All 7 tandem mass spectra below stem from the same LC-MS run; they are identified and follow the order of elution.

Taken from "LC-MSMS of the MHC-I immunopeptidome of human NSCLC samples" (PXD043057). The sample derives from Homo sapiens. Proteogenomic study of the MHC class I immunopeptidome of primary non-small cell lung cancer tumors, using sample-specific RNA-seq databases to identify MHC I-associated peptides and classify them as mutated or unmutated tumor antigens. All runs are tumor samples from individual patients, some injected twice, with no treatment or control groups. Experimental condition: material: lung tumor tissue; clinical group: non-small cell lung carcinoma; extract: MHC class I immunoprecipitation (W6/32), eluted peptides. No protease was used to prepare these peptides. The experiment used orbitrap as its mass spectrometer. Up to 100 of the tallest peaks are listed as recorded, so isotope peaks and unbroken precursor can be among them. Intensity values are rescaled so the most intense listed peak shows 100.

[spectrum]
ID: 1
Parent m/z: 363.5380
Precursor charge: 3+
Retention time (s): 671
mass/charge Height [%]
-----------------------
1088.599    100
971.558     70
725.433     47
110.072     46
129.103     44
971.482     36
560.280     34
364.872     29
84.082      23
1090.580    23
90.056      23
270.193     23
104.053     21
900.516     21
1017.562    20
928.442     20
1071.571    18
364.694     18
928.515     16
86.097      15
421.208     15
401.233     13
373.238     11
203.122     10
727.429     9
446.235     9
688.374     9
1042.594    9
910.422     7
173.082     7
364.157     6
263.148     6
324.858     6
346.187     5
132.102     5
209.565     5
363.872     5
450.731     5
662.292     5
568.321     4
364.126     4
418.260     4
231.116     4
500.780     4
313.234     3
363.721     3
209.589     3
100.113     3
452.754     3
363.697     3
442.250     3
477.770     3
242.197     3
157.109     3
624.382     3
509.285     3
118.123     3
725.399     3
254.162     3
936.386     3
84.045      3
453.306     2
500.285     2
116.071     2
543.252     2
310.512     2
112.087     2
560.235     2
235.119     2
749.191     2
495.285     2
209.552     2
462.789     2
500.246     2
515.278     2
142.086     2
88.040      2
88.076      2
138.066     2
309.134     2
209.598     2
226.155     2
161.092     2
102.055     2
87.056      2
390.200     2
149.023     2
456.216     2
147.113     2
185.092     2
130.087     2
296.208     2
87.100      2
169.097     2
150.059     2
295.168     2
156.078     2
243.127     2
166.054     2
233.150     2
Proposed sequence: RLMKNREAA
Confidence in the match: confident
Elemental formula: C44H81N17O13S
Theoretical neutral mass: 1087.5920 Da
Error: +0.1 ppm
Share of listed intensity explained: 36%
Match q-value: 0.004
Residues the ladder does not order: R1-L2, R6-E7
Peaks accounted for:
ion	m/z
Imm-E-H2O	84.045
Imm-K-NH3	84.082
Imm-L/I	86.097
Imm-N	87.056
Imm-L/I+i	87.100
y1	90.056
Imm-E	102.055
Imm-M	104.053
Imm-R-NH3	112.087
y2	161.092
a2	242.197
b2	270.193
a3	373.238
b3	401.233
y4	446.235
b8²⁺	500.285
y5-NH3	543.252
y5	560.280
y6	688.374
a7	900.516
b7	928.515
precursor	1088.599

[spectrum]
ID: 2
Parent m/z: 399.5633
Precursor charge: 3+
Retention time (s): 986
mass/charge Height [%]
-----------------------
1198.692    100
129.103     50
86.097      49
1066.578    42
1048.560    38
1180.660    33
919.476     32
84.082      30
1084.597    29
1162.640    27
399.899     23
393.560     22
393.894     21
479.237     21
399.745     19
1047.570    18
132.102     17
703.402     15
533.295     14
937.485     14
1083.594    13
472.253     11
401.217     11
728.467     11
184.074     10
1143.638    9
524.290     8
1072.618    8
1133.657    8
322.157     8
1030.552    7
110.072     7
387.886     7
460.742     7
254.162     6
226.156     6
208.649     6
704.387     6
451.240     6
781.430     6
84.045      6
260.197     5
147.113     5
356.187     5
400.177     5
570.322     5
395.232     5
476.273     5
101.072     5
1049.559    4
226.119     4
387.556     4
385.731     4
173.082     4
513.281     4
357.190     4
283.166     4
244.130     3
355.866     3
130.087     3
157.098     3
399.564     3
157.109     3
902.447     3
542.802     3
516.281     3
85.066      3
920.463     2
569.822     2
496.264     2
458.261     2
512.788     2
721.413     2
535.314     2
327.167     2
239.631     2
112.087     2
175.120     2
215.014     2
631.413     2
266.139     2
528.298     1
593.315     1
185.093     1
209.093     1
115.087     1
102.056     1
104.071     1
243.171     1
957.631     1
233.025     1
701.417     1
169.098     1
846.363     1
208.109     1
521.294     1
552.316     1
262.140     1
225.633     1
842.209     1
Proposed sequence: QPRNPKTDKL
Confidence in the match: confident
Elemental formula: C51H89N17O16
Theoretical neutral mass: 1195.6673 Da
Error: +0.6 ppm
Share of listed intensity explained: 39%
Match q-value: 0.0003
Taxon: Homo sapiens
Residues the ladder does not order: Q1-P2, R3-N4, T7-D8
Peaks accounted for:
ion	m/z
Imm-Q-NH3	84.045
Imm-K-NH3	84.082
Imm-L/I	86.097
a1	101.072
Imm-R-NH3	112.087
y1	132.102
b2-H2O	208.109
b2-NH3	209.093
b2	226.119
b4-H2O²⁺	239.631
y2-NH3	243.171
y2	260.197
precursor-H2O³⁺	393.560
precursor-H2O³⁺+i	393.894
precursor³⁺	399.564
y4-H2O	458.261
y4	476.273
b4-NH3	479.237
b4	496.264
b9-H2O²⁺	524.290
b9²⁺	533.295
int PKTDK	570.322
b5	593.315
y6	701.417
b6-H2O	703.402
b6-NH3	704.387
b6	721.413
b8-H2O	919.476
b8-NH3	920.463
b8	937.485
b9-H2O	1047.570
b9-NH3	1048.560
b9-NH3+i	1049.559

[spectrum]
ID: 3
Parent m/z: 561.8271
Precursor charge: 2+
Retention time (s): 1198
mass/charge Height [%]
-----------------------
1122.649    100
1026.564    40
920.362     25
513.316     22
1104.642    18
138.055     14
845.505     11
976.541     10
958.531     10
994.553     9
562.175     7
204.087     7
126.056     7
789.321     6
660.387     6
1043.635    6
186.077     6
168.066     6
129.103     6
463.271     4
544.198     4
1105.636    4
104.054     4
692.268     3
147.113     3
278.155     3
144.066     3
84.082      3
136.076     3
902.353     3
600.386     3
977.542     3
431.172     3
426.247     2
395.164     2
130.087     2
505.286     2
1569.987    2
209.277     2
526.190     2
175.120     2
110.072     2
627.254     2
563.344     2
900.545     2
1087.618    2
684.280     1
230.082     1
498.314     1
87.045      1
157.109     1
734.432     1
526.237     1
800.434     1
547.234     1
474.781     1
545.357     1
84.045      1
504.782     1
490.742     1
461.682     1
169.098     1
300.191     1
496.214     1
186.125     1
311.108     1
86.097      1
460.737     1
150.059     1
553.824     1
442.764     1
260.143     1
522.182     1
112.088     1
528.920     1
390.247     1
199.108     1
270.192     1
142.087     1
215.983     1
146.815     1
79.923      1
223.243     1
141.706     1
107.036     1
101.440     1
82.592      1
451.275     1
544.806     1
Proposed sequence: RLFKDGKMK
Confidence in the match: fairly confident
Elemental formula: C50H87N15O12S
Theoretical neutral mass: 1121.6379 Da
Error: +1.5 ppm
Share of listed intensity explained: 41%
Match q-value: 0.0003
Taxon: Homo sapiens
Residues the ladder does not order: R1-L2, F3-K4, G6-K7
Peaks accounted for:
ion	m/z
Imm-K-NH3	84.082
Imm-L/I	86.097
Imm-M	104.054
Imm-R-NH3	112.088
y1-H2O	129.103
y1-NH3	130.087
y1	147.113
y2-H2O	260.143
b2	270.192
y2	278.155
y4	463.271
b4	545.357
b5	660.387
b7	845.505
b8-H2O	958.531
b8	976.541
b8+i	977.542
precursor	1122.649

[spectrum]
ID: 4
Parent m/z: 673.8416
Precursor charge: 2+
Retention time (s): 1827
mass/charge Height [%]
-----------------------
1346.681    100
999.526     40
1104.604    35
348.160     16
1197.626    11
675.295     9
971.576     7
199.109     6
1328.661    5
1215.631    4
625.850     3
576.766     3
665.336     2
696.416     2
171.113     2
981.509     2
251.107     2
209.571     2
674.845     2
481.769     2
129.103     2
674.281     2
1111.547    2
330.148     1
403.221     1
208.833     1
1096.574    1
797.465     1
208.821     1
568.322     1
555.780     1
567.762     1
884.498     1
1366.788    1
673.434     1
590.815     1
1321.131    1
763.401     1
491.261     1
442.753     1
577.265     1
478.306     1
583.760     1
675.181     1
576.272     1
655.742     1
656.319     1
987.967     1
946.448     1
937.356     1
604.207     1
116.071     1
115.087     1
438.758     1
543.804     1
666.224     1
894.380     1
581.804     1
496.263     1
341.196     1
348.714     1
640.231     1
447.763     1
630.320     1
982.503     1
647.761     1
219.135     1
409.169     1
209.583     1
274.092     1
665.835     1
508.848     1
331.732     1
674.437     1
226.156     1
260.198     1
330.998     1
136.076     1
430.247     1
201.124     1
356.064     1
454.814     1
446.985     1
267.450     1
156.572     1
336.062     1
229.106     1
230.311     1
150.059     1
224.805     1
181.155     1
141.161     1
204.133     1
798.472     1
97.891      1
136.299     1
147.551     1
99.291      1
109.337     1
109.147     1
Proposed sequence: SPRNLKTSDPTM
Confidence in the match: fairly confident
Elemental formula: C55H95N17O20S
Theoretical neutral mass: 1345.6660 Da
Error: +2.0 ppm
Share of listed intensity explained: 61%
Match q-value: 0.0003
Taxon: Homo sapiens
Residues the ladder does not order: S1-P2, N4-L5
Peaks accounted for:
ion	m/z
y1	150.059
y2	251.107
y3-H2O	330.148
b3	341.196
y3	348.160
b6²⁺	348.714
b8²⁺	442.753
b9-H2O²⁺	491.261
b5	568.322
y10²⁺	581.804
precursor-NH3²⁺	665.336
precursor-NH3²⁺+i	665.835
b6	696.416
b7	797.465
b7+i	798.472
b8	884.498
b9-H2O	981.509
b9	999.526
b10	1096.574
b11	1197.626
precursor	1346.681

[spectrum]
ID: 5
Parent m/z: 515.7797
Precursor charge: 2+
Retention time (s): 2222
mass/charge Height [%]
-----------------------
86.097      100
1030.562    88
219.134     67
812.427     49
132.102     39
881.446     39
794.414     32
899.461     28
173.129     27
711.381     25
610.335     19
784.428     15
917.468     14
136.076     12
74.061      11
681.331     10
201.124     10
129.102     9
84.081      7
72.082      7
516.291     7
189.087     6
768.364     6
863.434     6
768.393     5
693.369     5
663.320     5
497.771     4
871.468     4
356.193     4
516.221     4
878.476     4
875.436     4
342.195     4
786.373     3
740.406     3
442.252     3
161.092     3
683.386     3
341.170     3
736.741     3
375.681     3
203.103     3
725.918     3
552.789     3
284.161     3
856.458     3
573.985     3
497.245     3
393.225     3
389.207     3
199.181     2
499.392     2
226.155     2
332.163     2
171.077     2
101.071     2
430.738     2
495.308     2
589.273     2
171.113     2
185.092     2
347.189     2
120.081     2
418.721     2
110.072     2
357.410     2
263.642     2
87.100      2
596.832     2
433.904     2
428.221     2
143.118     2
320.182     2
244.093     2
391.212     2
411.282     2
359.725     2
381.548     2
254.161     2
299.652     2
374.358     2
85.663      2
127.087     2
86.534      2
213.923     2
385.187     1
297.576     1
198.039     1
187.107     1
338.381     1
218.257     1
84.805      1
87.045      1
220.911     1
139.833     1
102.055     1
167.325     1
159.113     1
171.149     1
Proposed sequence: LPRQDTTSI
Confidence in the match: confident
Elemental formula: C43H75N13O16
Theoretical neutral mass: 1029.5455 Da
Error: -0.6 ppm
Share of listed intensity explained: 72%
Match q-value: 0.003
Taxon: Homo sapiens
Residues the ladder does not order: P2-Q4
Peaks accounted for:
ion	m/z
Imm-T	74.061
Imm-L/I	86.097
Imm-L/I+i	87.100
Imm-Q	101.071
y1	132.102
int TS-CO	161.092
int TS-H2O	171.077
int TT-H2O	185.092
int TS	189.087
y2-H2O	201.124
int TT	203.103
y2	219.134
int QD	244.093
int PR	254.161
y3	320.182
b6-H2O²⁺	347.189
b6²⁺	356.193
b4	495.308
int PRQD	497.245
b5	610.335
a6	683.386
b6-H2O	693.369
b6	711.381
a7	784.428
b7-H2O	794.414
b7	812.427
a8	871.468
b8-H2O	881.446
b8	899.461
y8	917.468
precursor	1030.562

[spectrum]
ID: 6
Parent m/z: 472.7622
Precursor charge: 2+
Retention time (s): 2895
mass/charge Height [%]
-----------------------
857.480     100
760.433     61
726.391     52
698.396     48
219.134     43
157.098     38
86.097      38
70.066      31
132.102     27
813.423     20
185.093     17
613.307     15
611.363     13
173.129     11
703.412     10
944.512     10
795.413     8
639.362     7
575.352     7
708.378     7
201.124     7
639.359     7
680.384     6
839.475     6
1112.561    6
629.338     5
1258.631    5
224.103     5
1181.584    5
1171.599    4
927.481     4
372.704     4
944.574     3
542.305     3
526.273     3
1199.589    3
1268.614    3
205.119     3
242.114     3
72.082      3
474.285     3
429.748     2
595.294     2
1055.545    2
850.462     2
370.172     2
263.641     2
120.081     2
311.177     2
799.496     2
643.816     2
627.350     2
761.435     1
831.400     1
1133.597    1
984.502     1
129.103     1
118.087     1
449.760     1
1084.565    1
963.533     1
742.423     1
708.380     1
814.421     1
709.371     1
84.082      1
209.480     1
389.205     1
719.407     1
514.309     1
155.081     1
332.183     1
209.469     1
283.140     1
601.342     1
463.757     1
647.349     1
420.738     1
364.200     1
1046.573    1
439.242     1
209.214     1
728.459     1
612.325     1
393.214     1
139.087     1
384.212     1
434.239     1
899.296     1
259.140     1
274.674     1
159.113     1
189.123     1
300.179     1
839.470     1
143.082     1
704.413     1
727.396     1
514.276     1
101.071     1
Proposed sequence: SPGQRSISL
Confidence in the match: confident
Elemental formula: C39H69N13O14
Theoretical neutral mass: 943.5087 Da
Error: +1.2 ppm
Share of listed intensity explained: 81%
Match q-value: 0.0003
Taxon: Homo sapiens
Residues the ladder does not order: none
Peaks accounted for:
ion	m/z
Imm-P	70.066
Imm-L/I	86.097
Imm-Q	101.071
y1	132.102
int PG	155.081
a2	157.098
b2	185.093
y2-H2O	201.124
y2	219.134
b3-H2O	224.103
b3	242.114
b5²⁺	263.641
int PGQ	283.140
b4	370.172
int PGQR	439.242
precursor-H2O²⁺	463.757
b5	526.273
y5	575.352
b6-H2O	595.294
b6	613.307
int PGQRSI	639.359
a7	698.396
y6	703.412
y6+i	704.413
b7-H2O	708.378
b7-NH3	709.371
b7	726.391
b7+i	727.396
y7-H2O	742.423
y7	760.433
y7+i	761.435
b8-H2O	795.413
b8	813.423
b8+i	814.421
y8-H2O	839.475
y8	857.480
precursor	944.512

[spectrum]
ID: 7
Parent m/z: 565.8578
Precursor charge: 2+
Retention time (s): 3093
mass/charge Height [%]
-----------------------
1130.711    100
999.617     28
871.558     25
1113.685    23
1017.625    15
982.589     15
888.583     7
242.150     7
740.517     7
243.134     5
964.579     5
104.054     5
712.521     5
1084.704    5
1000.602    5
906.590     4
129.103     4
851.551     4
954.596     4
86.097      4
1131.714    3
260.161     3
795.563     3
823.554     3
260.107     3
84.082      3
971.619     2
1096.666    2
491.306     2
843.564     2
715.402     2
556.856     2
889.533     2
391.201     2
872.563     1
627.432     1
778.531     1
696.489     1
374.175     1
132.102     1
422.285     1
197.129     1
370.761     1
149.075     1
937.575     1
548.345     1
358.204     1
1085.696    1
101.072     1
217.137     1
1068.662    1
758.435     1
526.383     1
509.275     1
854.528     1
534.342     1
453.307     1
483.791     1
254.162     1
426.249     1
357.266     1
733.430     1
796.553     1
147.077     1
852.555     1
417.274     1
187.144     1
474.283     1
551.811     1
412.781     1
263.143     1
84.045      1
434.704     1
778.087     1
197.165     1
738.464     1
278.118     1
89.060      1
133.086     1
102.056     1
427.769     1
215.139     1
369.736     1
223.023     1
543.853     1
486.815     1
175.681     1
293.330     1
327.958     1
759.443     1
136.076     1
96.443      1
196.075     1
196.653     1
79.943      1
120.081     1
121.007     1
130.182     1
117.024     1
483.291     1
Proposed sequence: KIRKTIMQL
Confidence in the match: confident
Elemental formula: C50H95N15O12S
Theoretical neutral mass: 1129.7005 Da
Error: +0.5 ppm
Share of listed intensity explained: 67%
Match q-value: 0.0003
Taxon: Homo sapiens
Residues the ladder does not order: K1-I2
Peaks accounted for:
ion	m/z
Imm-Q-NH3	84.045
Imm-K-NH3	84.082
Imm-L/I	86.097
Imm-Q	101.072
Imm-M	104.054
y1	132.102
y2-H2O	242.150
y2-NH3	243.134
y2	260.161
b6²⁺	370.761
y3-NH3	374.175
y3	391.201
b7-NH3²⁺	427.769
b8-H2O²⁺	491.306
b4	526.383
precursor-H2O²⁺	556.856
b5	627.432
a6	712.521
y6	733.430
b6	740.517
a7	843.564
b7-NH3	854.528
b7	871.558
b7+i	872.563
y7	889.533
a8	971.619
b8-NH3	982.589
b8	999.617
precursor	1130.711
precursor+i	1131.714